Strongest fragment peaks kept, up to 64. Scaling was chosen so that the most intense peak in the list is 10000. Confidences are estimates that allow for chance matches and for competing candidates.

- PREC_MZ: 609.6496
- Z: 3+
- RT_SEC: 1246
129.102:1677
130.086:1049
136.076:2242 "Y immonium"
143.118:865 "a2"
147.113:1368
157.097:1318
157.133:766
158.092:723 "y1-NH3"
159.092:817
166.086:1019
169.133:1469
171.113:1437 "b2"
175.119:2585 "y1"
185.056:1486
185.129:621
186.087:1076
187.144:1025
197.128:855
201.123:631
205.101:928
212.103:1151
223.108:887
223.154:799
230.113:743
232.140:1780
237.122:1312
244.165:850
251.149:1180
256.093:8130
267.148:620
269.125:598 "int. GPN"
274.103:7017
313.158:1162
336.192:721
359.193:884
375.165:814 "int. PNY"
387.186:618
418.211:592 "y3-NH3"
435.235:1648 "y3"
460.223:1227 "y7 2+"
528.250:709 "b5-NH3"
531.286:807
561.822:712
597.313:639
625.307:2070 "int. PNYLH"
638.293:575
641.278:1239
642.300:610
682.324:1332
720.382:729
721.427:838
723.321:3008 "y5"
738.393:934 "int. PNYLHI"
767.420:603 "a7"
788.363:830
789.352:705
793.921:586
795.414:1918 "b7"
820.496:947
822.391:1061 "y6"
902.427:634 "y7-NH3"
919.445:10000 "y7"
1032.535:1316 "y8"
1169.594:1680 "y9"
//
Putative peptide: LGPNYLHIPVNC[Propionamide]PYR
Confidence: 0.99
Next best: none
PTMs: propionamide on C12 | Formula: C84H127N23O21S | Calculated mass: 1825.9298 Da | Explained intensity: 40% | Cleavages seen: 8 of 14 | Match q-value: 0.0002 | Protein match: Catalase (CAT, P04040) | Residues: 366-380 | Taxon: Homo sapiens

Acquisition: Material from Homo sapiens was analysed. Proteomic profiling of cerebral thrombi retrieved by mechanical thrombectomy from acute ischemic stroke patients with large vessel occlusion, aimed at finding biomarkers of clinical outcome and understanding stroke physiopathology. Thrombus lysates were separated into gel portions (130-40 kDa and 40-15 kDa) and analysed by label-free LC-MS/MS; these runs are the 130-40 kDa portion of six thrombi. Peptides were generated by digestion with trypsin. Fragmentation: HCD; instrument: Q Exactive.